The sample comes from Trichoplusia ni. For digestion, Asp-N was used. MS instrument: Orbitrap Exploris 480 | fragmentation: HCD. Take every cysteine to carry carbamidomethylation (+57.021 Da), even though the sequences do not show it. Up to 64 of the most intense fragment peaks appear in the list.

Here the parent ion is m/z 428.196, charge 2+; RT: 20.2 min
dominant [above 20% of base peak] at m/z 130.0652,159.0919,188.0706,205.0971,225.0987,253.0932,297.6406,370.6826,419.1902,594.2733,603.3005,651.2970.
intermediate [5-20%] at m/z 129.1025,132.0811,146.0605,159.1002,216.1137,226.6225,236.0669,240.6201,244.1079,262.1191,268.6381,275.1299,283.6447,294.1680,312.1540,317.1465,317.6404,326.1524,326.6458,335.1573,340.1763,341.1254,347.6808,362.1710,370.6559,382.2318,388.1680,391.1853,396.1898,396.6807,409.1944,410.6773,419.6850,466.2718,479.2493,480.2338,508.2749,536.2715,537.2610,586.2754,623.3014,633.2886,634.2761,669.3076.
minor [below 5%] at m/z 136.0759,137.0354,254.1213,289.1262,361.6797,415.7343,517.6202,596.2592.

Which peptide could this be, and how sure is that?
DHRANGW
Match confidence: 0.99
Runners-up: none

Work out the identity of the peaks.
159.0919: imm W
205.0971: y1+
225.0987: a2+
240.6201: b4++
244.1079: y2-H2O+
253.0932: b2+
262.1191: y2+
289.1262: b5-NH3++
294.1680: internal-HR
297.6406: b5++
317.1465: b6-H2O++
317.6404: b6-NH3++
326.1524: b6++
362.1710: y6-NH3++
370.6826: y6++
391.1853: b3-H2O+
409.1944: b3+
419.1902: p-H2O++
419.6850: p-NH3++
479.2493: internal-HRAN
480.2338: b4+
586.2754: y5-NH3+
594.2733: b5+
603.3005: y5+
623.3014: a6+
633.2886: b6-H2O+
634.2761: b6-NH3+
651.2970: b6+

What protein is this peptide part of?
Ataxin-2-like protein (LOC113495904, A0A7E5VQT9), residues 171 to 177; it is shared, with other genes numbering 1.

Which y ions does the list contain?
y1, y2, y5 and y6.